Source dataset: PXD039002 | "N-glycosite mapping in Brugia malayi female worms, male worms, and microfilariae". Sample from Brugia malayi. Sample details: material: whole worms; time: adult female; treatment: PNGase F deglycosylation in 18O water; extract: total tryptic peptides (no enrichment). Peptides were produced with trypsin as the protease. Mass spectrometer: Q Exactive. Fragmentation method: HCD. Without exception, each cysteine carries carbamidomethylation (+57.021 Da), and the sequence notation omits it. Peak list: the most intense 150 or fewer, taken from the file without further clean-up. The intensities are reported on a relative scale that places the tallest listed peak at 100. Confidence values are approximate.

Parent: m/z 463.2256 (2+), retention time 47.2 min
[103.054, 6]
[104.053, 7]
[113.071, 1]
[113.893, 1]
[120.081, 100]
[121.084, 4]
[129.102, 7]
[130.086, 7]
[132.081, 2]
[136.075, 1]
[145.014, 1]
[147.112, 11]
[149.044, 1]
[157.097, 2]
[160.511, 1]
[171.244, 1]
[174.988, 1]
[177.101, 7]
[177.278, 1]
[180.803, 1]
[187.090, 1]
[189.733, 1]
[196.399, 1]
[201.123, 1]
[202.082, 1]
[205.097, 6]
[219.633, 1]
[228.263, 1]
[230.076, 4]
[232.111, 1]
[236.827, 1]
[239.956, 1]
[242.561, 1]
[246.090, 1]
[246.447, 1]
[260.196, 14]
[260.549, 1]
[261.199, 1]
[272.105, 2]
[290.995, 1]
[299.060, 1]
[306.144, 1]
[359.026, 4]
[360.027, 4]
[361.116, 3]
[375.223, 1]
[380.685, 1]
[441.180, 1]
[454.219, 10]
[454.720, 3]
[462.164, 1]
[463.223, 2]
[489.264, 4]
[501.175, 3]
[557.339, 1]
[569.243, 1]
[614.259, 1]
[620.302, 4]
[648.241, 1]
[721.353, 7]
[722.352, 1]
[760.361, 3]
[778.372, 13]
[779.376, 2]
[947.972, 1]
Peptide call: FGTMNDLK [confident]
Elemental formula: C40H64N10O13S
Share of listed intensity explained: 83%
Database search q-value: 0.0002
Ion assignments: 104.053 Imm-M; 120.081 Imm-F; 121.084 Imm-F M+1; 129.102 y(1)-H2O; 130.086 y(1)-NH3; 147.112 y(1); 177.101 a(2); 202.082 internal ND-CO; 205.097 b(2); 230.076 internal ND; 246.090 internal MN; 260.196 y(2); 261.199 y(2) M+1; 306.144 b(3); 361.116 internal MND; 375.223 y(3); 380.685 y(7)-H2O^2; 454.219 p-H2O^2; 454.720 p-H2O^2 M+1; 462.164 internal TMND; 463.223 p^2; 489.264 y(4); 620.302 y(5); 648.241 b(6)-H2O; 721.353 y(6); 722.352 y(6) M+1; 760.361 y(7)-H2O; 778.372 y(7); 779.376 y(7) M+1